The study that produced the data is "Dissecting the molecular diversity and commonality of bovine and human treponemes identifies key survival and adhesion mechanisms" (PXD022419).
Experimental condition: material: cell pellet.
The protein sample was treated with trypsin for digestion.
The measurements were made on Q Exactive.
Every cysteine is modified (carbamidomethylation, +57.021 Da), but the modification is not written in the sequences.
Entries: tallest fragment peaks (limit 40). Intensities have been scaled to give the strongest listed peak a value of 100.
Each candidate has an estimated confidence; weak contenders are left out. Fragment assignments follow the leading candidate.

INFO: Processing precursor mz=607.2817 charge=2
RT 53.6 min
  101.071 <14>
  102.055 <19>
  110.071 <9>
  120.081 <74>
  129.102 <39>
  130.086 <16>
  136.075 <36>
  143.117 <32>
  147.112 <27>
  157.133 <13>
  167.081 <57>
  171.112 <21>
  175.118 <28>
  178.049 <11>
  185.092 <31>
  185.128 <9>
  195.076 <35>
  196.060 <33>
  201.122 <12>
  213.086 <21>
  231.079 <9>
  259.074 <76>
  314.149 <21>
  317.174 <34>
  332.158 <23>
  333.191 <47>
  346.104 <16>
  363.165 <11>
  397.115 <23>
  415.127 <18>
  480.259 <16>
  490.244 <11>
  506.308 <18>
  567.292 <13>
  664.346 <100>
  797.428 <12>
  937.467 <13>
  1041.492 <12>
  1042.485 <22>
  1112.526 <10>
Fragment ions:
147.112	y(1) +K
333.191	y(2) +W
480.259	y(3) +F
567.292	y(4) +S
664.346	y(5) +P
937.467	y(8) +SSV
129.102	y(1)-H2O
130.086	y(1)-NH3
213.086	b(2)-CH4SO
259.074	b(2)-H2O
346.104	b(3)-H2O
102.055	a(1)
314.149	int(PSF-H2O)
332.158	int(PSF)
120.081	Imm-F
Assignment: EM(ox)SSVPSFWK
Conf.: near certain, 99%
Next best: none
Formula: C55H80N12O17S; Theoretical neutral mass: 1212.5485 Da; Precursor error: +0.3 ppm; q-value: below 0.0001; From protein: ABC transmembrane type-1 domain-containing protein (HMPREF9195_01700, A0AA87NKM7); Protein positions: 18-27; Measured neutral mass: 1212.549 Da; Residues whose order the peaks leave open: E1-M2, S3-V5
Probably co-isolated: VADEYQAIFR, charge 2, m/z 606.30; its peaks: b(2) 171.112, y(1) 175.118, y(4) 506.308, y(6) 797.428, y(8) 1041.492, y(9) 1112.526